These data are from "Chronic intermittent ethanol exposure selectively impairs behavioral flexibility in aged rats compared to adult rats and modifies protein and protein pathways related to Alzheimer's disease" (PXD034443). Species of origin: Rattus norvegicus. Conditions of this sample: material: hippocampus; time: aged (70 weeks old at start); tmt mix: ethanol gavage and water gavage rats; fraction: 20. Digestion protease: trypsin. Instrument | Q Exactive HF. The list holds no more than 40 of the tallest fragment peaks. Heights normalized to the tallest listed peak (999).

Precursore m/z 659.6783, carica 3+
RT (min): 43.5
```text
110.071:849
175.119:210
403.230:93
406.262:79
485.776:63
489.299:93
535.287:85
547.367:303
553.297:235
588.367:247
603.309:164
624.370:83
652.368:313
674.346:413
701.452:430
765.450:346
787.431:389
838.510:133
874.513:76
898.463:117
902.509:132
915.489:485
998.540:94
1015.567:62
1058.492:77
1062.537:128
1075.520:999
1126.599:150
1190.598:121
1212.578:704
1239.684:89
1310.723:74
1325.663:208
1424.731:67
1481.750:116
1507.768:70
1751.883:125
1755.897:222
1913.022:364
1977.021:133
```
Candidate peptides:
  (tmtpro)-TM(ox)VLHC(cam)QLAAEEVR [firm]
Modifications: a TMTpro tag on the N-terminus, oxidation on M2 and carbamidomethylation on C6; Calculated monoisotopic mass: 1976.0144 Da; Precursor error: -0.7 ppm; Bond coverage: 11 of 13; Protein's organism: Rattus norvegicus; Precursor neutral mass: 1976.013 Da
Fragment ions:
175.119 y_1
403.230 y_3
603.309 y_5
674.346 y_6
787.431 y_7
915.489 y_8
1075.520 y_9
1212.578 y_10
1325.663 y_11
1424.731 y_12
406.262 b_1
553.297 b_2
652.368 b_3
765.450 b_4
902.509 b_5
1062.537 b_6
1190.598 b_7
898.463 y_8-NH3
1058.492 y_9-NH3
1507.768 y_13-CH4SO
489.299 b_2-CH4SO
535.287 b_2-H2O
588.367 b_3-CH4SO
701.452 b_4-CH4SO
838.510 b_5-CH4SO
998.540 b_6-CH4SO
1126.599 b_7-CH4SO
1239.684 b_8-CH4SO
1310.723 b_9-CH4SO
624.370 a_3
874.513 a_5
1977.021 parent
110.071 imm H